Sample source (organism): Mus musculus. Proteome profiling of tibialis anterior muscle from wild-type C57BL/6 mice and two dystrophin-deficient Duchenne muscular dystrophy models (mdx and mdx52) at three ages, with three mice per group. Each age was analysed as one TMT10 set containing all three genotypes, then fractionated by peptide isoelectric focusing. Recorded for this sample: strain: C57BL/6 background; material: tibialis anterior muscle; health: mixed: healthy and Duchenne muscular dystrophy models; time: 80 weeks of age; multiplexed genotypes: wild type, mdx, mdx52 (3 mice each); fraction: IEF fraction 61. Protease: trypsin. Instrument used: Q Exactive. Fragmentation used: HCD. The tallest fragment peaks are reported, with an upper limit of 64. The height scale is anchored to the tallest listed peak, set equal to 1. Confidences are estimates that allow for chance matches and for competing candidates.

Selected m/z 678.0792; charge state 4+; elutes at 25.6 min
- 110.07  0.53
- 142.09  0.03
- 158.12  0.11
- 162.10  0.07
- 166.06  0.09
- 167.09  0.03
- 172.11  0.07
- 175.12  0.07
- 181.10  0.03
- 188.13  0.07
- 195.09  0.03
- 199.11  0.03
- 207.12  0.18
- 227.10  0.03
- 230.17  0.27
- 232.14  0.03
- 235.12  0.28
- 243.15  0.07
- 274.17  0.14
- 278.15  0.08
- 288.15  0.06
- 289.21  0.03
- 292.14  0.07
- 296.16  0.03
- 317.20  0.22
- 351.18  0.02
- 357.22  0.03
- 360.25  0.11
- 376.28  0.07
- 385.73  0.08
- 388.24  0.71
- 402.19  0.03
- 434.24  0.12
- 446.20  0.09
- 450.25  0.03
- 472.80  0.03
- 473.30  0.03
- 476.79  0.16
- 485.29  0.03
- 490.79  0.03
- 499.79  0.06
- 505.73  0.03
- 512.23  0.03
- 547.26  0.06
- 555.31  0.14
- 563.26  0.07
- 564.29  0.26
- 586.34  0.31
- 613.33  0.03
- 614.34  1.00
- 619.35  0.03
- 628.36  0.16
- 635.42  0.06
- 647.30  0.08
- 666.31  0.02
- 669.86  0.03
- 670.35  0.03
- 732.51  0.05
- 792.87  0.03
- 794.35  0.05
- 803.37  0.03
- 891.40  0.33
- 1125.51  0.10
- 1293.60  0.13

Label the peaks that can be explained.
| m/z | ion |
|---|---|
| 110.07 | H immonium |
| 167.09 | GH-CO internal |
| 175.12 | y1 |
| 181.10 | PT-H2O internal |
| 195.09 | GH internal |
| 199.11 | PT internal |
| 207.12 | HP-CO internal |
| 227.10 | PE internal |
| 230.17 | tag ion |
| 232.14 | y2 |
| 235.12 | HP internal |
| 278.15 | PPT-H2O internal |
| 289.21 | a1 |
| 292.14 | PGH internal |
| 296.16 | PPT internal |
| 317.20 | b1 |
| 360.25 | a2 |
| 388.24 | b2 |
| 446.20 | y8(2+) |
| 450.25 | y4 |
| 485.29 | b3 |
| 505.73 | y9-H2O(2+) |
| 512.23 | PPTES internal |
| 547.26 | y5-NH3 |
| 563.26 | y10(2+) |
| 564.29 | y5 |
| 586.34 | a4 |
| 614.34 | b4 |
| 647.30 | y12(2+) |
| 792.87 | y15(2+) |
| 794.35 | y7 |
| 891.40 | y8 |
| 1125.51 | y10 |
| 1293.60 | y12 |

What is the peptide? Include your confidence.
(tmt)-SAPEPPTESPGHPAPHPDDNAFGR, firm, 99%

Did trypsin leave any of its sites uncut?
Count: 0.

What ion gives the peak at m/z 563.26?
The peak at m/z 563.26 is assigned to y10(2+), which represents the last 10 residues (PHPDDNAFGR), charge 2+.

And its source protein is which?
Prickle planar cell polarity protein 3 (Prickle3, Q80VL3), residues 445 to 468.